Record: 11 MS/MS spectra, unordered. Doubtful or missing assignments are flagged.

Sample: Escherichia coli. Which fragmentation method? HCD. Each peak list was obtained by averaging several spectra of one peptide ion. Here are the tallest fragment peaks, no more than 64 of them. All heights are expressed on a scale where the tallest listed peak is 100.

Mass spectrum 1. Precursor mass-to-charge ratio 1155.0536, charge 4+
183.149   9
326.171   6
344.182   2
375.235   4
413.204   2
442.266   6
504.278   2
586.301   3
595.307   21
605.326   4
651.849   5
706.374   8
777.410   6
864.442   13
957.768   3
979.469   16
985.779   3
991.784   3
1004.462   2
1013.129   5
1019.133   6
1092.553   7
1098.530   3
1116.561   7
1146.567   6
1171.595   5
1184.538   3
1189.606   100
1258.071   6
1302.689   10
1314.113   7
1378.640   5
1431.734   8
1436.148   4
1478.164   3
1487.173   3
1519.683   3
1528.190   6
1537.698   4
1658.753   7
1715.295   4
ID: IAKEPISM[Oxidation]ETPIGDDEDSHLGDFIEDTTLELPLDSATTESLR 90%
Modifications: oxidation on M8 | Backbone bonds with an ion: 16 of 41 | Protein match: RNA polymerase sigma factor RpoD (rpoD, P00579)
Annotation:
| m/z | ion |
|---|---|
| 375.235 | y3 +SLR |
| 504.278 | y4 +E |
| 605.326 | y5 +T |
| 706.374 | y6 +T |
| 777.410 | y7 +A |
| 864.442 | y8 +S |
| 979.469 | y9 +D |
| 1092.553 | y10 +L |
| 1189.606 | y11 +P |
| 595.307 | y11²⁺ |
| 1302.689 | y12 +L |
| 651.849 | y12²⁺ |
| 1431.734 | y13 +E |
| 442.266 | b4 |
| 1116.561 | b10 |
| 1314.113 | b24²⁺ |
| 1378.640 | b25²⁺ +E |
| 1436.148 | b26²⁺ +D |
| 957.768 | b26³⁺ |
| 1171.595 | y11-H2O |
| 586.301 | y11-H2O²⁺ |
| 1478.164 | b27-NH3²⁺ |
| 1528.190 | b28-H2O²⁺ |
| 326.171 | internal PLD |
| 344.182 | internal TLE |
| 413.204 | internal PLDS |

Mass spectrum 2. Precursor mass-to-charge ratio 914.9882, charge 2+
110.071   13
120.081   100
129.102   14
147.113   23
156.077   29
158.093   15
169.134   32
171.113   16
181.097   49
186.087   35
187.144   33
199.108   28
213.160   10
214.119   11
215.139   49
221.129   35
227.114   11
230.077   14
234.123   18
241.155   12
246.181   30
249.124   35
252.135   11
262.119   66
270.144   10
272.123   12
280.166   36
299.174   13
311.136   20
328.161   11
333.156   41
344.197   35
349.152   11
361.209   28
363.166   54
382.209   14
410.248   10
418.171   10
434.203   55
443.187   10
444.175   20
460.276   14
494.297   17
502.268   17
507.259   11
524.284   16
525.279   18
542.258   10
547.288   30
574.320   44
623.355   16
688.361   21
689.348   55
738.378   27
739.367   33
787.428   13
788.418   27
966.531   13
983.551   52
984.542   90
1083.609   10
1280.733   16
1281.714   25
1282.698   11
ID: ITFN[Deamidated]APTVPVVN[Deamidated]NVDVK 90%; ITFN[Deamidated]APTVPVVNN[Deamidated]VDVK 5%
Modifications: deamidation on N4 and deamidation on N12 | Backbone bonds with an ion: 11 of 16 | Protein match: Malonyl CoA-acyl carrier protein transacylase (fabD, P0AAI9)
Annotation for the leading candidate:
| m/z | ion |
|---|---|
| 147.113 | y1 +K |
| 246.181 | y2 +V |
| 361.209 | y3 +D |
| 460.276 | y4 +V |
| 574.320 | y5 +N |
| 689.348 | y6 +N[Deamidated] |
| 788.418 | y7 +V |
| 984.542 | y9 +PV |
| 1083.609 | y10 +V |
| 1281.714 | y12 +PT |
| 215.139 | b2 +IT |
| 129.102 | y1-H2O |
| 966.531 | y9-H2O |
| 344.197 | b3-H2O |
| 187.144 | a2 |
| 252.135 | internal APT-H2O |
| 270.144 | internal APT |
| 444.175 | internal N[Deamidated]NVD |
| 494.297 | internal PTVPV |
| 120.081 | immonium F |
| 1282.698 | y12 isotope |

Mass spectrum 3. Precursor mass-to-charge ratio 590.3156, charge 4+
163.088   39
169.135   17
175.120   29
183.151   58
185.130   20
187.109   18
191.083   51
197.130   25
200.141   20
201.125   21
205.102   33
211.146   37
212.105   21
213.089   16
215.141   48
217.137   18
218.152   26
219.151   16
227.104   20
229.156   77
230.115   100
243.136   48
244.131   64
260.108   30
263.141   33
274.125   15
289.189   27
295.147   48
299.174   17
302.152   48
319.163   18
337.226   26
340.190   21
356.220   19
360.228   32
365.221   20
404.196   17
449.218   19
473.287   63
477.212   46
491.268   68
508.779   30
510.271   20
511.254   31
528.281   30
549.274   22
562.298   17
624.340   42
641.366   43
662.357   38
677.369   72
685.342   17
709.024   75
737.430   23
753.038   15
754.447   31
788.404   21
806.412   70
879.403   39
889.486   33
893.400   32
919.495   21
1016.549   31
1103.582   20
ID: IANASALLMQLESPLESVMAAAK 99%
Modifications: none | Backbone bonds with an ion: 14 of 22 | Protein match: Ribokinase (rbsK, P0A9J6)
Annotation:
| m/z | ion |
|---|---|
| 218.152 | y2 +AK |
| 289.189 | y3 +A |
| 360.228 | y4 +A |
| 491.268 | y5 +M |
| 677.369 | y7 +SV |
| 806.412 | y8 +E |
| 919.495 | y9 +L |
| 1016.549 | y10 +P |
| 508.779 | y10²⁺ |
| 1103.582 | y11 +S |
| 185.130 | b2 +IA |
| 299.174 | b3 +N |
| 528.281 | b6 +ASA |
| 641.366 | b7 +L |
| 754.447 | b8 +L |
| 200.141 | y2-H2O |
| 201.125 | y2-NH3 |
| 788.404 | y8-H2O |
| 510.271 | b6-H2O |
| 511.254 | b6-NH3 |
| 624.340 | b7-NH3 |
| 737.430 | b8-NH3 |
| 212.105 | internal ASA-H2O |
| 230.115 | internal ASA |
| 274.125 | internal MAA |
| 302.152 | internal VMA |
| 340.190 | internal PLE |

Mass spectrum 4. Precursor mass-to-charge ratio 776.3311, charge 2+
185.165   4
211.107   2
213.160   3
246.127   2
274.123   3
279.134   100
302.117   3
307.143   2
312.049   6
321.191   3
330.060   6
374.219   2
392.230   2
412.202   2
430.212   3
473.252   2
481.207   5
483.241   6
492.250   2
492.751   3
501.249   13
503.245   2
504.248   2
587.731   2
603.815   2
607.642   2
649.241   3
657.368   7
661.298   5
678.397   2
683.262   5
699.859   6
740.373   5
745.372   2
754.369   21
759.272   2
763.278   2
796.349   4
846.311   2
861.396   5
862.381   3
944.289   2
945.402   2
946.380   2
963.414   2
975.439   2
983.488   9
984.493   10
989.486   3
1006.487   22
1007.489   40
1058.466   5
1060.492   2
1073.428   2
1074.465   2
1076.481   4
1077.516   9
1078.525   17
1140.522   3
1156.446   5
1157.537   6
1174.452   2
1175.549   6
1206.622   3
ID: IVGGYT[Phospho]C[Carbamidomethyl]GANTVPY 85%
Modifications: phosphorylation on T6 and carbamidomethylation on C7 | Backbone bonds with an ion: 4 of 13
Annotation:
| m/z | ion |
|---|---|
| 279.134 | y2 +PY |
| 213.160 | b2 +IV |
| 1073.428 | b10 |
| 1174.452 | b11 +T |
| 861.396 | b9-H3PO4 |
| 975.439 | b10-H3PO4 |
| 1076.481 | b11-H3PO4 |
| 1156.446 | b11-H2O |
| 1175.549 | b12-H3PO4 |
| 185.165 | a2 |

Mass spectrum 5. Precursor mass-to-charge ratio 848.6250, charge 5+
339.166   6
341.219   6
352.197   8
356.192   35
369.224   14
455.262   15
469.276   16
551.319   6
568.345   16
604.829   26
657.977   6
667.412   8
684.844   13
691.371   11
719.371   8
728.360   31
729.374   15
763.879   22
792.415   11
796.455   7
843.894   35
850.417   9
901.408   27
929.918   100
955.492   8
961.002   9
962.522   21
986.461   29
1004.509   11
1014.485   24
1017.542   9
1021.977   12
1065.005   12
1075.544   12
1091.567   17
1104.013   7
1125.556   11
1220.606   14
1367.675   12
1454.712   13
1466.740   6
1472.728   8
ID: INQLVVEPTLQTTRDPDIYAIGDC[Carbamidomethyl]ASC[Carbamidomethyl]PRPEGGFVPPR 90%
Modifications: carbamidomethylation on C24 and carbamidomethylation on C27 | Backbone bonds with an ion: 18 of 37 | Protein match: Type II NADH:quinone oxidoreductase (ndh, P00393)
Annotation:
| m/z | ion |
|---|---|
| 369.224 | y3 +PPR |
| 955.492 | y9 |
| 604.829 | y11²⁺ +PR |
| 684.844 | y12²⁺ +C[Carbamidomethyl] |
| 728.360 | y13²⁺ +S |
| 763.879 | y14²⁺ +A |
| 843.894 | y15²⁺ +C[Carbamidomethyl] |
| 901.408 | y16²⁺ +D |
| 929.918 | y17²⁺ +G |
| 986.461 | y18²⁺ +I |
| 657.977 | y18³⁺ |
| 1021.977 | y19²⁺ +A |
| 356.192 | b3 +INQ |
| 469.276 | b4 +L |
| 568.345 | b5 +V |
| 667.412 | b6 +V |
| 796.455 | b7 +E |
| 961.002 | b17²⁺ |
| 1017.542 | b18²⁺ +I |
| 352.197 | y3-NH3 |
| 339.166 | b3-NH3 |
| 551.319 | b5-NH3 |
| 341.219 | internal QLV |
| 455.262 | internal NQLV |

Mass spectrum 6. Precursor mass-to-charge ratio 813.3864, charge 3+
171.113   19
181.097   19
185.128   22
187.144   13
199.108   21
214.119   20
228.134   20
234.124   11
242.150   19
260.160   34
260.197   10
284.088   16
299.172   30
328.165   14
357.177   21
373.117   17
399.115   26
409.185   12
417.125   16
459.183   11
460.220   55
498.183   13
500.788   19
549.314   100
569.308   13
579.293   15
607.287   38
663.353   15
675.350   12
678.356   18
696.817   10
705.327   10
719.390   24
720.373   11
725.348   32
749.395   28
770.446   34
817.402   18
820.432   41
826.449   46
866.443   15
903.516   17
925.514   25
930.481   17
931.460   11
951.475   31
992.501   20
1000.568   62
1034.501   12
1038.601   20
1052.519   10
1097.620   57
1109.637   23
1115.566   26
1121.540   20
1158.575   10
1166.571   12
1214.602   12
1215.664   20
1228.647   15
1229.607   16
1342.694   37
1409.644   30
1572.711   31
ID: INELAHAAMTNQDYPTFNFLQ 99%
Modifications: none | Backbone bonds with an ion: 11 of 20 | Protein match: Bacterial non-heme ferritin (ftnA, P0A998)
Annotation:
| m/z | ion |
|---|---|
| 260.160 | y2 +LQ |
| 866.443 | y7 |
| 228.134 | b2 +IN |
| 357.177 | b3 +E |
| 678.356 | b6 +LAH |
| 749.395 | b7 +A |
| 820.432 | b8 +A |
| 951.475 | b9 +M |
| 1052.519 | b10 +T |
| 1166.571 | b11 +N |
| 1409.644 | b13 +QD |
| 705.327 | b13²⁺ |
| 1572.711 | b14 +Y |
| 242.150 | y2-H2O |
| 1034.501 | b10-H2O |
| 696.817 | b13-NH3²⁺ |
| 409.185 | internal FNF |
| 459.183 | internal TNQD |
| 460.220 | internal PTFN |
| 607.287 | internal PTFNF |
| 720.373 | internal PTFNFL |

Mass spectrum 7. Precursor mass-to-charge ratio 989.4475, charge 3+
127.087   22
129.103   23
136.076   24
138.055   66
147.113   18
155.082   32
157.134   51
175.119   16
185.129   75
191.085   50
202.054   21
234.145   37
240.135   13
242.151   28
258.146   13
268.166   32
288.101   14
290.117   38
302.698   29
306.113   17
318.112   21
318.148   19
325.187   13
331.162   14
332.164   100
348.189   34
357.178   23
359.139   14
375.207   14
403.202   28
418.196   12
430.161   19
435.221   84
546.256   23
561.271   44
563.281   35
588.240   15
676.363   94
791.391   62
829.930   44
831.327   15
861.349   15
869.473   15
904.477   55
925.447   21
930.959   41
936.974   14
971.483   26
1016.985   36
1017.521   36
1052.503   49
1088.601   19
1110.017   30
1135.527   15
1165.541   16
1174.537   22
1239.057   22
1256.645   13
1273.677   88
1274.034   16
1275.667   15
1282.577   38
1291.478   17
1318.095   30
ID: IAM[Oxidation]ASEEDAGDSDNRN[Deamidated]GQALLDLQSNSK 90%; IAM[Oxidation]ASEEDAGDSDN[Deamidated]RNGQALLDLQSNSK 5%
Modifications: oxidation on M3 and deamidation on N16 | Backbone bonds with an ion: 20 of 27 | Protein match: Flagellar hook-associated protein 1 (flgK, P33235)
Annotation for the leading candidate:
| m/z | ion |
|---|---|
| 147.113 | y1 +K |
| 234.145 | y2 +S |
| 348.189 | y3 +N |
| 435.221 | y4 +S |
| 563.281 | y5 +Q |
| 676.363 | y6 +L |
| 791.391 | y7 +D |
| 904.477 | y8 +L |
| 1088.601 | y10 +AL |
| 1273.677 | y12 +GQ |
| 829.930 | y15²⁺ +NRN[Deamidated] |
| 930.959 | y17²⁺ +SD |
| 1016.985 | y19²⁺ +GD |
| 1052.503 | y20²⁺ +A |
| 1110.017 | y21²⁺ +D |
| 1174.537 | y22²⁺ +E |
| 1239.057 | y23²⁺ +E |
| 1282.577 | y24²⁺ +S |
| 1318.095 | y25²⁺ +A |
| 185.129 | b2 +IA |
| 332.164 | b3 +M[Oxidation] |
| 403.202 | b4 +A |
| 129.103 | y1-H2O |
| 331.162 | y3-NH3 |
| 418.196 | y4-NH3 |
| 546.256 | y5-NH3 |
| 1256.645 | y12-NH3 |
| 1165.541 | y22-H2O²⁺ |
| 268.166 | b3-CH4SO |
| 157.134 | a2 |
| 375.207 | a4 |
| 242.151 | internal LQ |
| 288.101 | internal M[Oxidation]AS-H2O |
| 290.117 | internal AM[Oxidation]A |
| 306.113 | internal M[Oxidation]AS |
| 357.178 | internal DLQ |

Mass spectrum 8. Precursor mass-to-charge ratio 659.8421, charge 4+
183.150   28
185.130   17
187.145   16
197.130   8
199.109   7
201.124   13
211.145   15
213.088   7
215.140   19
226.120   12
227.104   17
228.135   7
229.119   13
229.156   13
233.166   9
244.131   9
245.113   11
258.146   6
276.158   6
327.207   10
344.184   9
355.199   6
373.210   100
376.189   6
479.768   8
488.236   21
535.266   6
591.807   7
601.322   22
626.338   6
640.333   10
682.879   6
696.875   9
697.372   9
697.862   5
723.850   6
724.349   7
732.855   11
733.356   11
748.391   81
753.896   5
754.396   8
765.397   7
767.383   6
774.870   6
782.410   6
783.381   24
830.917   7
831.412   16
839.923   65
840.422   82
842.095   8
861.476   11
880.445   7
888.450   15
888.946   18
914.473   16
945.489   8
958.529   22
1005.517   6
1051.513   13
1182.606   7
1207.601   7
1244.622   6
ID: ITEQGVHFRNPINGDPIFLDPEK 99%
Modifications: none | Backbone bonds with an ion: 15 of 22 | Protein match: Queuine tRNA-ribosyltransferase (tgt, P0A847)
Annotation:
| m/z | ion |
|---|---|
| 276.158 | y2 +EK |
| 373.210 | y3 +P |
| 488.236 | y4 +D |
| 601.322 | y5 +L |
| 748.391 | y6 +F |
| 861.476 | y7 +I |
| 958.529 | y8 +P |
| 479.768 | y8²⁺ |
| 1244.622 | y11 +NGD |
| 215.140 | b2 +IT |
| 344.184 | b3 +E |
| 765.397 | b7 |
| 1182.606 | b10 +FRN |
| 591.807 | b10²⁺ |
| 640.333 | b11²⁺ +P |
| 696.875 | b12²⁺ +I |
| 753.896 | b13²⁺ +N |
| 782.410 | b14²⁺ +G |
| 839.923 | b15²⁺ +D |
| 888.450 | b16²⁺ +P |
| 258.146 | y2-H2O |
| 355.199 | y3-H2O |
| 197.130 | b2-H2O |
| 830.917 | b15-H2O²⁺ |
| 831.412 | b15-NH3²⁺ |
| 187.145 | a2 |
| 183.150 | internal PI-CO |
| 199.109 | internal PE-CO |
| 201.124 | internal LD-CO |
| 211.145 | internal PI |
| 213.088 | internal DP |
| 227.104 | internal PE |
| 228.135 | internal IN |
| 229.119 | internal LD |
| 376.189 | internal FLD |
| 697.372 | b12²⁺ isotope |
| 697.862 | b12²⁺ 2nd isotope |
| 754.396 | b13²⁺ isotope |
| 840.422 | b15²⁺ isotope |
| 888.946 | b16²⁺ isotope |

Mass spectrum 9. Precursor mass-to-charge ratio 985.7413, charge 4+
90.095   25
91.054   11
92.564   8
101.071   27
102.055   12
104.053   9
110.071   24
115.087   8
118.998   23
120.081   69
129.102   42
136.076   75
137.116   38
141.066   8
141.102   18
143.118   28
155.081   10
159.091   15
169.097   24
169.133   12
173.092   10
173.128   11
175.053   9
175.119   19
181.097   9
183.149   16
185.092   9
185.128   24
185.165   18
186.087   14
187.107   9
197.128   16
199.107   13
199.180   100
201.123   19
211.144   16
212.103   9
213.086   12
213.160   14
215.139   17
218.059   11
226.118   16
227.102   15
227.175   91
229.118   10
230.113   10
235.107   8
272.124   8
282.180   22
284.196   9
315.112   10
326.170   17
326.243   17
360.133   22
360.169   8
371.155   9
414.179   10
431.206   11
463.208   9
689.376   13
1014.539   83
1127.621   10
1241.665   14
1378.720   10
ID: IIVACGGAVATSTMAAEEIKELC[Carbamidomethyl]QN[Deamidated]HNIPVELIQC[Carbamidomethyl]R 90%
Modifications: carbamidomethylation on C23, deamidation on N25 and carbamidomethylation on C35 | Backbone bonds with an ion: 9 of 35 | Protein match: PTS system galactitol-specific EIIB component (gatB, P37188)
Annotation:
| m/z | ion |
|---|---|
| 175.119 | y1 +R |
| 463.208 | y3 +QC[Carbamidomethyl] |
| 689.376 | y5 +LI |
| 1014.539 | y8 +PVE |
| 1127.621 | y9 +I |
| 1241.665 | y10 +N |
| 1378.720 | y11 +H |
| 227.175 | b2 +II |
| 326.243 | b3 +V |
| 199.180 | a2 |
| 186.087 | internal GGA |
| 218.059 | internal CGG |
| 272.124 | internal AAE |
| 284.196 | internal IVA |
| 326.170 | internal PVE |
| 101.071 | immonium Q |
| 102.055 | immonium E |
| 104.053 | immonium M |
| 110.071 | immonium H |

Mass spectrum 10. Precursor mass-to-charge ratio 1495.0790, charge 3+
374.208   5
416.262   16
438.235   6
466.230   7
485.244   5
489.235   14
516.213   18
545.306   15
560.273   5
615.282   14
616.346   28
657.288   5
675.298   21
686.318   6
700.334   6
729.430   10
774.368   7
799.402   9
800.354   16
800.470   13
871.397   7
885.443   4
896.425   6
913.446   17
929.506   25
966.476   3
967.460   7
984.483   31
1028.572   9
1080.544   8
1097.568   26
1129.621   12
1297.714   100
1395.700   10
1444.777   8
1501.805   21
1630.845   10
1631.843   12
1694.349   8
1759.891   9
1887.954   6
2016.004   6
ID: IAPASMEVNALPSIADIPLYDADVQ[Deamidated]QEEGFPATVEALAEQIR 75%; IAPASMEVNALPSIADIPLYDADVQQ[Deamidated]EEGFPATVEALAEQIR 10%
Protein match: Quinone reductase (chrR, P0AGE6)
Annotation for the leading candidate:
| m/z | ion |
|---|---|
| 416.262 | y3 +QIR |
| 545.306 | y4 +E |
| 616.346 | y5 +A |
| 729.430 | y6 +L |
| 800.470 | y7 +A |
| 929.506 | y8 +E |
| 1028.572 | y9 +V |
| 1129.621 | y10 +T |
| 1297.714 | y12 +PA |
| 1444.777 | y13 +F |
| 1501.805 | y14 +G |
| 1630.845 | y15 +E |
| 1759.891 | y16 +E |
| 1887.954 | y17 +Q |
| 700.334 | b7 |
| 799.402 | b8 +V |
| 913.446 | b9 +N |
| 984.483 | b10 +A |
| 1097.568 | b11 +L |
| 896.425 | b9-NH3 |
| 966.476 | b10-H2O |
| 967.460 | b10-NH3 |
| 1080.544 | b11-NH3 |
| 885.443 | a9 |
| 374.208 | internal PLY |
| 489.235 | internal PLYD |
| 516.213 | internal PASME |
| 560.273 | internal PLYDA |
| 615.282 | internal PASMEV |
| 675.298 | internal PLYDAD |
| 1631.843 | y15 isotope |

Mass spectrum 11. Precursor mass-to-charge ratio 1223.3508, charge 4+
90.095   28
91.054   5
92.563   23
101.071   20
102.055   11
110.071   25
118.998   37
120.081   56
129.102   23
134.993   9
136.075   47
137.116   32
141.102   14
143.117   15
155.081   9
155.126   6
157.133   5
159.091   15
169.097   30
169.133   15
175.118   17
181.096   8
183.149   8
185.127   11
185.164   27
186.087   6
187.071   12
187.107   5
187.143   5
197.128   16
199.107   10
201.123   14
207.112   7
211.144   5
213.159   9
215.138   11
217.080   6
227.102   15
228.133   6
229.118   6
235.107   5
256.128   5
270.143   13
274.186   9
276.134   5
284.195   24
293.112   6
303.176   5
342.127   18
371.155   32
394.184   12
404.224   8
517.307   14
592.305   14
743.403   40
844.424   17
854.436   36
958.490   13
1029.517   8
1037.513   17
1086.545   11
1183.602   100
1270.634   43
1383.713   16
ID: IVN[Deamidated]DGIKYVIGHLC[Carbamidomethyl]SSSTQPASDIYEDEGILMISPGATNPELTQR 90%
Modifications: deamidation on N3 and carbamidomethylation on C14 | Backbone bonds with an ion: 12 of 44 | Protein match: Leucine-specific-binding protein (livK, P04816)
Annotation:
| m/z | ion |
|---|---|
| 175.118 | y1 +R |
| 303.176 | y2 +Q |
| 404.224 | y3 +T |
| 517.307 | y4 +L |
| 743.403 | y6 +PE |
| 958.490 | y8 +TN |
| 1086.545 | y10 +GA |
| 1183.602 | y11 +P |
| 592.305 | y11²⁺ |
| 1270.634 | y12 +S |
| 1383.713 | y13 +I |
| 213.159 | b2 +IV |
| 1037.513 | b19²⁺ |
| 185.164 | a2 |
| 256.128 | internal PAS |
| 284.195 | internal GIL |
| 371.155 | internal PASD |
| 101.071 | immonium Q |
| 102.055 | immonium E |
| 110.071 | immonium H |
| 136.075 | immonium Y |